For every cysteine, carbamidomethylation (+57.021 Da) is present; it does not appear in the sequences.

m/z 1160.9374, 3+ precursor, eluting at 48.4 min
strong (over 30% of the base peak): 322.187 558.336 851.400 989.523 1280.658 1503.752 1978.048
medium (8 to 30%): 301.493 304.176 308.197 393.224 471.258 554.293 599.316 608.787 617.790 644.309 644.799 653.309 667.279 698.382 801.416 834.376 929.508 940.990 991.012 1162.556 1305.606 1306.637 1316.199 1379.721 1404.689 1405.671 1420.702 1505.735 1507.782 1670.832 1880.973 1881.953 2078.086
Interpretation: AIHAGNTADPQTGAVVPPIYQVSTYKQDGVGGLR
Match probability: 0.90
Modified residues: none
Chemical formula: C153H242N44O49
Precursor mass error: +3.1 ppm
Intensity explained: 84%
Protein match: Cystathionine gamma-synthase (OGH68_23175, A0ABY6ID04)
Residues: 14-47
Precursor neutral mass: 3479.790 Da
Residues the ladder does not order: A1-H3, G5-D9, P10-G13, P18-I19, S23-Y25, Q27-D28, G29-R34
What each peak is:
  558.336 y6
  801.416 y8
  929.508 y9
  1280.658 y12
  1379.721 y13
  1507.782 y14
  1670.832 y15
  1880.973 y17
  940.990 y17++
  1978.048 y18
  989.523 y18++
  322.187 b3
  393.224 b4
  851.400 b9
  617.790 b13++
  1305.606 b14
  653.309 b14++
  1404.689 b15
  1503.752 b16
  304.176 b3-H2O
  834.376 b9-NH3
  608.787 b13-H2O++
  644.309 b14-H2O++
  644.799 b14-NH3++
  308.197 int(PPI)
  471.258 int(PPIY)
  554.293 int(PQTGAV)
  599.316 int(PPIYQ)
  698.382 int(PPIYQV)

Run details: The specimen is from Streptomyces peucetius subsp. caesius. enzyme=trypsin. Precursors were fragmented using HCD; instrument: Q Exactive HF.